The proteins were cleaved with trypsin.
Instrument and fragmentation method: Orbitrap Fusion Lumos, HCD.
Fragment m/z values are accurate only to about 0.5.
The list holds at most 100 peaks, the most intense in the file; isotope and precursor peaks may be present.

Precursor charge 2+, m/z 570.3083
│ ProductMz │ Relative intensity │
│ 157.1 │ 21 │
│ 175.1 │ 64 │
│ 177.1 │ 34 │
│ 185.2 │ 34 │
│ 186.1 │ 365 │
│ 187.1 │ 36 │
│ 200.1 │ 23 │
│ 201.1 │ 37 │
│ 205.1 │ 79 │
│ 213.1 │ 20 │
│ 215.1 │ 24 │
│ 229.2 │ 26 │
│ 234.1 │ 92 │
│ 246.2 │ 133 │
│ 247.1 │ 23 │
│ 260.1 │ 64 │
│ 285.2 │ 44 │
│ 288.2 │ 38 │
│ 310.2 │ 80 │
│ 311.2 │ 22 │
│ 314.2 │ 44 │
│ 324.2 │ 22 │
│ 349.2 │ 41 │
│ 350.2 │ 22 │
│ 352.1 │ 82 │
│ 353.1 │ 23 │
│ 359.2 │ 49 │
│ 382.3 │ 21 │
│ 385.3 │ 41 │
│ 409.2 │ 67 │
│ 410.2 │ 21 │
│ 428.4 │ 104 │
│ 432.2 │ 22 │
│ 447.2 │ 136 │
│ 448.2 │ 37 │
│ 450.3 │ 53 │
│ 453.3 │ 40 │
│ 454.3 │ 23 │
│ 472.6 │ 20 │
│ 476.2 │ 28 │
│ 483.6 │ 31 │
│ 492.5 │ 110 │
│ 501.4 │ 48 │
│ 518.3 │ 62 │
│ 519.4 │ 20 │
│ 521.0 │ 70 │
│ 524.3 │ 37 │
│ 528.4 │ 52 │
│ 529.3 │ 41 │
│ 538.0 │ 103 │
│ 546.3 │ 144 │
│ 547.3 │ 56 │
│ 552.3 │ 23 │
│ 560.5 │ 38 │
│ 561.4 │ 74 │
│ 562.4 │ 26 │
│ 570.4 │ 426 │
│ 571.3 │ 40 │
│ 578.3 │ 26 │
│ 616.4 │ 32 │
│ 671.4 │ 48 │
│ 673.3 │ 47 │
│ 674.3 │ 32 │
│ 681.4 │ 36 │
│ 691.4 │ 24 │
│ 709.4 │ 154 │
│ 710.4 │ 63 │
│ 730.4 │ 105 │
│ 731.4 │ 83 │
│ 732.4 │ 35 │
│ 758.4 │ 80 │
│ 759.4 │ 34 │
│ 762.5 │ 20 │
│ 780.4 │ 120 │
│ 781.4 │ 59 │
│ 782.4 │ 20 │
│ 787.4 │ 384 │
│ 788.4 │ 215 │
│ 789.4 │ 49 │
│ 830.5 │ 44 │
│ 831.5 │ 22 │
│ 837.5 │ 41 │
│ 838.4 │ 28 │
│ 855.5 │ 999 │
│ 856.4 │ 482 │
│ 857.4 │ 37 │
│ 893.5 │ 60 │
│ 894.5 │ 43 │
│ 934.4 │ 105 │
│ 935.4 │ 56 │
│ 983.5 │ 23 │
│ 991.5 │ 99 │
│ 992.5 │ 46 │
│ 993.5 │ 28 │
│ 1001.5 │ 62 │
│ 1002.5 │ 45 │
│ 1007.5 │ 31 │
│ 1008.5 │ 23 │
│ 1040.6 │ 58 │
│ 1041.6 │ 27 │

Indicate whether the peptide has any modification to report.
No.

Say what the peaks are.
| m/z | ion |
|---|---|
| 310.2 | y(2) +YK |
| 409.2 | y(3) +V |
| 524.3 | y(4) +D |
| 671.4 | y(5) +F |
| 758.4 | y(6) +S |
| 855.5 | y(7) +P |
| 428.4 | y(7) 2+ |
| 983.5 | y(8) +K |
| 492.5 | y(8) 2+ |
| 1040.6 | y(9) +G |
| 157.1 | b(2) +VG |
| 285.2 | b(3) +K |
| 382.3 | b(4) +P |
| 616.4 | b(6) +SF |
| 830.5 | b(8) +DV |
| 837.5 | y(7)-H2O |
| 410.2 | y(3) iso1 |
| 759.4 | y(6) iso1 |
| 831.5 | b(8) iso1 |
| 856.4 | y(7) iso1 |
| 1041.6 | y(9) iso1 |

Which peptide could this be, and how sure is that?
VGKPSFDVYK (very high, 99%)